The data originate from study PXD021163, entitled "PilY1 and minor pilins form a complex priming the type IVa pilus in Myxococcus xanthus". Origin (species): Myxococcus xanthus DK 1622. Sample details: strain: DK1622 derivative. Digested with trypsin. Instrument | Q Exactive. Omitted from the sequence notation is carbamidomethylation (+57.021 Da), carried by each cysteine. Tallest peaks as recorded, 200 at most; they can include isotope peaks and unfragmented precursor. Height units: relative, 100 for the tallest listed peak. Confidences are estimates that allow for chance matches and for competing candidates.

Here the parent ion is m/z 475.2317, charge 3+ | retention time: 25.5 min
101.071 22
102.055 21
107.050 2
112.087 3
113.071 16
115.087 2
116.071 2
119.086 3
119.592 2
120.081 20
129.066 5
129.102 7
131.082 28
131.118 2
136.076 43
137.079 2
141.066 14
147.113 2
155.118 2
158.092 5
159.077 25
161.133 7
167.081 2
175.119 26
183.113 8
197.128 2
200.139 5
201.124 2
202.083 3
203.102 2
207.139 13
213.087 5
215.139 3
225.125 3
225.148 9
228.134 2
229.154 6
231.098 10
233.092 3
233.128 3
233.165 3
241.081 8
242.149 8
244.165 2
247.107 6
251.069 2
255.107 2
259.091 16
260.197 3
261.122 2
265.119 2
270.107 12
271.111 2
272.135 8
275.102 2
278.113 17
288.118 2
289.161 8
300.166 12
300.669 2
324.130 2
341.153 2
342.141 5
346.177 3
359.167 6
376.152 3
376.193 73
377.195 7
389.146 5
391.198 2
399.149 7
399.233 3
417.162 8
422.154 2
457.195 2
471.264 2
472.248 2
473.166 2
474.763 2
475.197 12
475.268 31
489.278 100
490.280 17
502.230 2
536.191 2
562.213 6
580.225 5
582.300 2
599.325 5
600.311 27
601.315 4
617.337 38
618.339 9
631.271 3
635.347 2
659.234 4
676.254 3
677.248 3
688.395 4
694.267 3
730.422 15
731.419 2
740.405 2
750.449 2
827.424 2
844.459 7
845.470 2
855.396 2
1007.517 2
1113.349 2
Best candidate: GTEEYNLQLSNR
Estimated confidence: almost certain, 99%
Modified residues: none
Formula: C59H94N18O23
Error: -0.5 ppm
Cleavages seen: 10 of 11
Protein: OmpA family protein (MXAN_5152, Q1D218)
Location: 189-200
Organism: Myxococcus xanthus
Precursor neutral mass: 1422.673 Da
Order not fixed by the main ion series: G1-T2
Annotated peaks: 101.071 (imm. Q), 102.055 (imm. E), 112.087 (imm. R-17), 131.082 (a2), 136.076 (imm. Y), 137.079 (imm. Y+i), 141.066 (b2-18), 158.092 (y1-17), 159.077 (b2), 175.119 (y1), 183.113 (int. LS-18), 200.139 (int. NL-28), 201.124 (int. LS), 202.083 (int. SN), 203.102 (int. TE-28), 213.087 (int. TE-18), 228.134 (int. NL), 231.098 (int. TE), 241.081 (int. EE-18), 242.149 (int. LQ), 259.091 (int. EE), 270.107 (b3-18), 271.111 (b3-18+i), 272.135 (y2-17), 278.113 (int. YN), 288.118 (b3), 289.161 (y2), 300.166 (y5-18^2), 300.669 (y5-18^2+i), 359.167 (y3-17), 376.193 (y3), 377.195 (y3+i), 391.198 (int. YNL), 399.149 (b4-18), 417.162 (b4), 422.154 (int. EEY), 471.264 (y4-18), 472.248 (y4-17), 489.278 (y4), 490.280 (y4+i), 562.213 (b5-18), 580.225 (b5), 599.325 (y5-18), 600.311 (y5-17), 601.315 (y5-17+i), 617.337 (y5), 618.339 (y5+i), 676.254 (b6-18), 677.248 (b6-17), 694.267 (b6), 730.422 (y6), 731.419 (y6+i), 844.459 (y7), 845.470 (y7+i), 1007.517 (y8)